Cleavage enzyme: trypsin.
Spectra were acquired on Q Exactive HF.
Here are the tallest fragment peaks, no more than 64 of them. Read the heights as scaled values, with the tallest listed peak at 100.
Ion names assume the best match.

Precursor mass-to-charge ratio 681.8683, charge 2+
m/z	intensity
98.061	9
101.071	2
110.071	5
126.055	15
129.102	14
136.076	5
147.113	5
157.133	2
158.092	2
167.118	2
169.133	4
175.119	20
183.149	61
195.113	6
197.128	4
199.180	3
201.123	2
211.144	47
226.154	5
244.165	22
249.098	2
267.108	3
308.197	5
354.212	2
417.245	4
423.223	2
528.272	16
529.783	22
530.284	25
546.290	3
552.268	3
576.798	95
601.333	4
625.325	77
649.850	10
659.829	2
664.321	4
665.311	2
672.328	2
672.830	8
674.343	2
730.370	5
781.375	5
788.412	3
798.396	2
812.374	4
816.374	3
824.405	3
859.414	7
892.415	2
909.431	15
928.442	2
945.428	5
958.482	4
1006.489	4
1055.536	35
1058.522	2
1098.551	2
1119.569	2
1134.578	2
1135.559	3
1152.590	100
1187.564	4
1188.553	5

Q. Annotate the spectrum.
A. 101.071 = immonium Q | 129.102 = y(1)-H2O | 147.113 = y(1) | 167.118 = internal PP-CO | 169.133 = internal PV-CO | 183.149 = a(2) | 195.113 = internal PP | 197.128 = internal PV | 211.144 = b(2) | 226.154 = y(2)-H2O | 244.165 = y(2) | 308.197 = b(3) | 354.212 = y(3)-H2O | 423.223 = internal PPVE | 528.272 = y(9)^2 | 552.268 = internal PPVEE | 576.798 = y(10)^2 | 601.333 = y(5) | 625.325 = y(11)^2 | 730.370 = y(6) | 859.414 = y(7) | 958.482 = y(8) | 1055.536 = y(9) | 1119.569 = b(10) | 1134.578 = y(10)-H2O | 1135.559 = y(10)-NH3 | 1152.590 = y(10)

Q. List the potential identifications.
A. LPPPVEETQQPK [0.99]
Another precursor seems to contribute: STDNRLEELER, 2+, precursor 681.34. Ions: 175.119 = y(1) | 417.245 = y(3) | 546.290 = y(4) | 788.412 = y(6) | 945.428 = b(8)